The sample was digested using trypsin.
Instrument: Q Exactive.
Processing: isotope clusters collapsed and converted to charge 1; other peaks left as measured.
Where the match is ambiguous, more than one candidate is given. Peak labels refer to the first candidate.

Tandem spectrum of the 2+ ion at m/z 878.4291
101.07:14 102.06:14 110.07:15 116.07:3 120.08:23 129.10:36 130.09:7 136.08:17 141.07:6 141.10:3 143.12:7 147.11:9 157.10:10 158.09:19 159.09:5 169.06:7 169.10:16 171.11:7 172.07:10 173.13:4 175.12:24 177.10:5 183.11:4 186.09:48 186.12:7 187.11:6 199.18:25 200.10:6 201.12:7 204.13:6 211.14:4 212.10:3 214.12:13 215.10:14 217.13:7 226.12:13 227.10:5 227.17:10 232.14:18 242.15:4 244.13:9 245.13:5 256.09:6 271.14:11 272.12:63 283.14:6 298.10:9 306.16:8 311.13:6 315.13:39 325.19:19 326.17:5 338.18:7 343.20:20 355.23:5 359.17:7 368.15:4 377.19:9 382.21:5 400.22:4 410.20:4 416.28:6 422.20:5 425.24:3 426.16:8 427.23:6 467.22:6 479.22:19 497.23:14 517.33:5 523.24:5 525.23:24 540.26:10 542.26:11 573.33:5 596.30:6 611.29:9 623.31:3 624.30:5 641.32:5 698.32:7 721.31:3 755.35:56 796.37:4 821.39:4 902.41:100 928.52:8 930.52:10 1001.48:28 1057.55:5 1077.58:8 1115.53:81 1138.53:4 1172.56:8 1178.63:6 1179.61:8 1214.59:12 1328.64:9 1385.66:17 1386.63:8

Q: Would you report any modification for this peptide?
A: No modification to report.

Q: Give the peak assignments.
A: 120.08 is F immonium; 129.10 is GV-CO internal; 136.08 is Y immonium; 157.10 is GV internal; 158.09 is y1-NH3; 172.07 is GN internal; 175.12 is y1; 186.12 is NV-CO internal; 187.11 is a2; 214.12 is NV internal; 215.10 is b2; 244.13 is a3; 271.14 is VGN internal; 272.12 is b3; 306.16 is y2; 377.19 is y3; 410.20 is b5-H2O; 427.23 is NVNV internal; 523.24 is y4-NH3; 525.23 is b6-NH3; 540.26 is y4; 542.26 is b6; 611.29 is y5; 623.31 is b7-H2O; 641.32 is b7; 698.32 is y6; 755.35 is y7; 902.41 is y8; 1001.48 is y9; 1115.53 is y10; 1214.59 is y11; 1328.64 is y12; 1385.66 is y13

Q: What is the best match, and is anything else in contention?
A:
* VDGVGNVNVFGSAYAMR - 99%

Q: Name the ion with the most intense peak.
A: mz=902.41; ion=y8; description=the last 8 residues (FGSAYAMR), charge 1+

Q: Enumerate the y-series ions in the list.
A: y1, y2, y3, y4, y5, y6, y7, y8, y9, y10, y11, y12 and y13.

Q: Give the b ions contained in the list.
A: b2, b3, b6 and b7.

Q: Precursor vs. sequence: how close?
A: Theoretical m/z = 878.4278, thus error = +1.5 ppm.